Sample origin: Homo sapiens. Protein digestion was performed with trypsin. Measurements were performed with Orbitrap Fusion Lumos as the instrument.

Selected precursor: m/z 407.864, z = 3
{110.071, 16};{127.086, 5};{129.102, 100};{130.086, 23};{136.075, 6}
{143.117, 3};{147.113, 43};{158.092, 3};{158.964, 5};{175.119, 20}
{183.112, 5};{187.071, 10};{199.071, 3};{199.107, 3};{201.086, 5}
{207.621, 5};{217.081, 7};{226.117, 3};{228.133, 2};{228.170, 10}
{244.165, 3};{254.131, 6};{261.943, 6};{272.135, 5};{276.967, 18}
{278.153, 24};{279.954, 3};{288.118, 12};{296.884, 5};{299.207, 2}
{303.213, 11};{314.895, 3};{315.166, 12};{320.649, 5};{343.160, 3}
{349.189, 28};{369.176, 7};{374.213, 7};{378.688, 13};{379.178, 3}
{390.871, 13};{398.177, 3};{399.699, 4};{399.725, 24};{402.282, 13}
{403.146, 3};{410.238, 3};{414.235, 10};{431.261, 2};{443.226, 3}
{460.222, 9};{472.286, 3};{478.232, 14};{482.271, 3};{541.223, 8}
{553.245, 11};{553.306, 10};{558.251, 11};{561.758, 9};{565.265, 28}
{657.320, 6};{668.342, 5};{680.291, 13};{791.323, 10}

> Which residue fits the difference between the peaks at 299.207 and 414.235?
A gap of 115.028 fits aspartate (D), residue mass 115.027.

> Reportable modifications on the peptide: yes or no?
Nope.

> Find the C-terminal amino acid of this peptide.
K = lysine.

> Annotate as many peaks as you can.
y1 +K 147.113, y2 +M 278.153, y3 +A 349.189, y4 +E 478.232, y5 +S 565.265, y6 +D 680.291, y10++ 561.758, b2 +VK 228.170, b3 +A 299.207, b4 +D 414.235, b4++ 207.621, b6 +QD 657.320, y1-H2O 129.102, y1-NH3 130.086, y4-H2O 460.222, y7-NH3 791.323, y10-NH3++ 553.245, b4-NH3++ 199.107, b6-NH3++ 320.649, internal-SEA 288.118, internal-KAD 315.166, internal-DSEA 403.146, internal-KADQ 443.226

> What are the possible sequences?
VKADQDSEAMK, confident, 99%

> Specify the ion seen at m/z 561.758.
mz=561.758; ion=y10++; description=the last 10 residues (KADQDSEAMK), charge 2+